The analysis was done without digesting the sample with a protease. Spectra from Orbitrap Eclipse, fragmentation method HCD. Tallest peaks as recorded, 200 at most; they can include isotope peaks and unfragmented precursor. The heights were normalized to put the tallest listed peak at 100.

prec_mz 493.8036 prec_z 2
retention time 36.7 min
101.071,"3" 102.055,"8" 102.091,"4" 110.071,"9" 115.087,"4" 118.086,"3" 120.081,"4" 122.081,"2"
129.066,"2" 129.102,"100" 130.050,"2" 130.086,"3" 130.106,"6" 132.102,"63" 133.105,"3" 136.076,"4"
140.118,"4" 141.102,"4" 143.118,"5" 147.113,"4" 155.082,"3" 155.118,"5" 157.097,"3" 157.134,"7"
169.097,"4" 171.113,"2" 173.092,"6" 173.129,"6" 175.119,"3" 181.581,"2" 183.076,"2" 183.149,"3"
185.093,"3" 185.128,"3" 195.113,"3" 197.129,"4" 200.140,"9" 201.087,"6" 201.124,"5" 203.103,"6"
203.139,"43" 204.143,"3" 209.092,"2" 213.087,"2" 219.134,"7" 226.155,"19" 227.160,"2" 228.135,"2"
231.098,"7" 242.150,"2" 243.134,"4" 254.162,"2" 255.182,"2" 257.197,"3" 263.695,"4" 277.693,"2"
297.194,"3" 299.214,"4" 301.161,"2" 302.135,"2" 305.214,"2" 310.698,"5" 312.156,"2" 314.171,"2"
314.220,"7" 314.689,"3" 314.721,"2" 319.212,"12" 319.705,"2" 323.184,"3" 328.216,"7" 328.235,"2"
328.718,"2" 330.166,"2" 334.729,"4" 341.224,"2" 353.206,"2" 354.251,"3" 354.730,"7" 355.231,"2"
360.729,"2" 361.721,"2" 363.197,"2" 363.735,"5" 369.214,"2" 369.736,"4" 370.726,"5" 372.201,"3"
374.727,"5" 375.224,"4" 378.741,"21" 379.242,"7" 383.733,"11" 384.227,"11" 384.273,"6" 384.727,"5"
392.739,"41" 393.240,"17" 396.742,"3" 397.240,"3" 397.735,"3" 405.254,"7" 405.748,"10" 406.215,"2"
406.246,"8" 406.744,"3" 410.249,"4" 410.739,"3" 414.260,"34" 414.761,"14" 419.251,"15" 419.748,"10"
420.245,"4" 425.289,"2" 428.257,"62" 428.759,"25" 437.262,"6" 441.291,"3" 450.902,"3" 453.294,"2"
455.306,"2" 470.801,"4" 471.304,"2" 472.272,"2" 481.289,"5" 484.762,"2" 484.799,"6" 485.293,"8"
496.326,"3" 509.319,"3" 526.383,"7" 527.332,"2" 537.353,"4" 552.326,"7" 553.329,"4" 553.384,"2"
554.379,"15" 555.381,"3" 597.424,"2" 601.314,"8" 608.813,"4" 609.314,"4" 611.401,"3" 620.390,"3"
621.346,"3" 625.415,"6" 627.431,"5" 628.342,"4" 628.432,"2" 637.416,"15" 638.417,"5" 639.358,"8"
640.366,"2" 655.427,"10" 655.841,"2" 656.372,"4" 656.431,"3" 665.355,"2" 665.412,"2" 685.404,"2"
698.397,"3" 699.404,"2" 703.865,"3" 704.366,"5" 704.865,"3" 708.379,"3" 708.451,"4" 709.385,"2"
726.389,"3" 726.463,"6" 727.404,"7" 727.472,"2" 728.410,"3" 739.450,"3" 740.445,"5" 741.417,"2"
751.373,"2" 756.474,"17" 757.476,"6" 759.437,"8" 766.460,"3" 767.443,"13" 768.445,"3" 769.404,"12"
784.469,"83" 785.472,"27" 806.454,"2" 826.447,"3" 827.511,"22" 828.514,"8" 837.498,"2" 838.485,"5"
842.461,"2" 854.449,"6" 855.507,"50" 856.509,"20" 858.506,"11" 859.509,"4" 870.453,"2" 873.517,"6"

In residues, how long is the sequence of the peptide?
Number of residues: 9.

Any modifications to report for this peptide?
Negative.

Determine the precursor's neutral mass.
(m/z − 1.00728) × 2 = 985.593 Da.

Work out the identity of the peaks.
102.055 imm. E
132.102 y1
133.105 y1 isotope
143.118 int(GL-28)
171.113 int(GL)
173.092 int(EA-28)
183.076 int(EA-18)
185.128 y2-18
201.087 int(EA)
203.103 int(TE-28)
203.139 y2
204.143 y2 isotope
213.087 int(TE-18)
231.098 int(TE)
277.693 b5(2+)
302.135 int(TEA)
314.171 y3-18
319.212 b6-18(2+)
319.705 b6-17(2+)
328.216 b6(2+)
328.718 b6(2+) isotope
383.733 b7-18(2+)
384.227 b7-17(2+)
384.273 b3
384.727 b7-17(2+) isotope
392.739 b7(2+)
393.240 b7(2+) isotope
419.251 b8-18(2+)
419.748 b8-17(2+)
428.257 b8(2+)
428.759 b8(2+) isotope
441.291 b4
484.799 precursor-18(2+)
485.293 precursor-17(2+)
526.383 a5
537.353 b5-17
554.379 b5
555.381 b5 isotope
627.431 a6
628.432 a6 isotope
637.416 b6-18
638.417 b6-18 isotope
655.427 b6
656.431 b6 isotope
756.474 a7
757.476 a7 isotope
759.437 y7
766.460 b7-18
767.443 b7-17
768.445 b7-17 isotope
784.469 b7
785.472 b7 isotope
827.511 a8
828.514 a8 isotope
837.498 b8-18
838.485 b8-17
855.507 b8
856.509 b8 isotope
858.506 y8
859.509 y8 isotope

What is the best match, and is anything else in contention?
1) KVRGLTEAL 99%

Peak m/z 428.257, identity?
That peak, m/z 428.257, is b8(2+): the first 8 residues (KVRGLTEA), charge 2+.

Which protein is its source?
Rootletin (CROCC, Q5TZA2), residues 1727 to 1735.

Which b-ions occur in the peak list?
b3, b4, b5, b6, b7 and b8.